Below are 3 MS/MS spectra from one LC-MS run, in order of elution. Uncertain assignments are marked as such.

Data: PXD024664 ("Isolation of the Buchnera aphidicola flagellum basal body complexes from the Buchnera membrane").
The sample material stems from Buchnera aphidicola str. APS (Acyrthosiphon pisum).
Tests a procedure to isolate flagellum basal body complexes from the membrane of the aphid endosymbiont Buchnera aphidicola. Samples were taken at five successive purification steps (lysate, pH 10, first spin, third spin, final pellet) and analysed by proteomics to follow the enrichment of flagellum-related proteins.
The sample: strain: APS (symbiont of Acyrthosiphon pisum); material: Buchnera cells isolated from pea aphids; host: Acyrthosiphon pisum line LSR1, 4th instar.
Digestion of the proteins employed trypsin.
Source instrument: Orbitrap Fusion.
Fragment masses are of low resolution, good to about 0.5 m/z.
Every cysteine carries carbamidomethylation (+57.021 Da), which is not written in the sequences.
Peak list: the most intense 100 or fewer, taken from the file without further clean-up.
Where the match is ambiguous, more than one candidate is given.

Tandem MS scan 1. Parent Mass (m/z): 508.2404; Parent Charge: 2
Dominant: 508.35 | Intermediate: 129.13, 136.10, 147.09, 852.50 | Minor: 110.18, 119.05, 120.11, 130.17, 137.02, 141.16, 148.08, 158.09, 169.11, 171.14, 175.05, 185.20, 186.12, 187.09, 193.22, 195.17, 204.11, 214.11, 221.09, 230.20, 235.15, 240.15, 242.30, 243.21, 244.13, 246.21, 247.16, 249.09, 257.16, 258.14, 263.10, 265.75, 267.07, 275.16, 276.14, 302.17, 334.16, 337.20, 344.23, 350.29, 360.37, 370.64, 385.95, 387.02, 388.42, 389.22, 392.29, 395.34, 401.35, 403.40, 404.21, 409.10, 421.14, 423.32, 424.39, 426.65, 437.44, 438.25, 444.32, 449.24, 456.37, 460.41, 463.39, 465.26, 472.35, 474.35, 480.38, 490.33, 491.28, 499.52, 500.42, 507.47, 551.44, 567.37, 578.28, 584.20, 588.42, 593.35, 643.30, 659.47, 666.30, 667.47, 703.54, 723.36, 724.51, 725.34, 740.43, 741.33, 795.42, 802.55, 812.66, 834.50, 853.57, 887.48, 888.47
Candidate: YGEDFEKK (98%)
Annotated peaks:
| m/z | ion |
|---|---|
| 120.11 | F immonium |
| 129.13 | y(1)-H2O |
| 147.09 | y(1) |
| 221.09 | b(2) |
| 257.16 | y(2)-H2O |
| 258.14 | y(2)-NH3 |
| 275.16 | y(2) |
| 404.21 | y(3) |
| 499.52 | precursor-H2O²⁺ |
| 551.44 | y(4) |
| 666.30 | y(5) |
| 667.47 | y(5)+i |
| 795.42 | y(6) |
| 852.50 | y(7) |
| 853.57 | y(7)+i |

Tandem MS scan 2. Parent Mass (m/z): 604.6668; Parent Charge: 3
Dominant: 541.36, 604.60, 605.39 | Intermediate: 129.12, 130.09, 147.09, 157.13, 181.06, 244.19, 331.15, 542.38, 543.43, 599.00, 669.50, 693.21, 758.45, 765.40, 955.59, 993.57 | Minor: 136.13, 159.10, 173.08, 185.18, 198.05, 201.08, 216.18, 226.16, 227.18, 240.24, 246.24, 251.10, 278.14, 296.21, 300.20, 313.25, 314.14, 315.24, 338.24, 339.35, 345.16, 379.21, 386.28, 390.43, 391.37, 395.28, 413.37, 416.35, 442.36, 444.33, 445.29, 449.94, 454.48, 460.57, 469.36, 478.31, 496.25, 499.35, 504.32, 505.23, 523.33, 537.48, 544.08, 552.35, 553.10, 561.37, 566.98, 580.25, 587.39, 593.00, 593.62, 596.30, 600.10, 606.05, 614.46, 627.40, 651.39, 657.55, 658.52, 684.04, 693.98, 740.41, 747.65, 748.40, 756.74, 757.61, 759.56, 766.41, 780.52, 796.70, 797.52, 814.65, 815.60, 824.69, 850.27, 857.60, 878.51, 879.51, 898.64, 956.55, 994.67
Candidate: no reliable match

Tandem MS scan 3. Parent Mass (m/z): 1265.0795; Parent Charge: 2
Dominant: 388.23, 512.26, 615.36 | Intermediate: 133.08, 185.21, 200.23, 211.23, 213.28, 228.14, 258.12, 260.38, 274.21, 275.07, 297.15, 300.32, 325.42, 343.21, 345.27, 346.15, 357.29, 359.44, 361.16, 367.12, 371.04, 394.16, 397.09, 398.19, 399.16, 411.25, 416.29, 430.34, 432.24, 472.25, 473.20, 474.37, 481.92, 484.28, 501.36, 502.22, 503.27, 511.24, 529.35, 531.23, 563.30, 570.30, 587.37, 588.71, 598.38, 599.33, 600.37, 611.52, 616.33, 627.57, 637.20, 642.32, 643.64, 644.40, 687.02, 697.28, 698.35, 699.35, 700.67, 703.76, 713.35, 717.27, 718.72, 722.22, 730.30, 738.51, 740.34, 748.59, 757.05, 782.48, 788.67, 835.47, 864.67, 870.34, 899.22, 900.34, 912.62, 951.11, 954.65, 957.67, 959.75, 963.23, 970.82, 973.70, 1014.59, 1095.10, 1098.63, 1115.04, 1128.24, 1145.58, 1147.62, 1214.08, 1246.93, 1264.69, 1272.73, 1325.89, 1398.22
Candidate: unassigned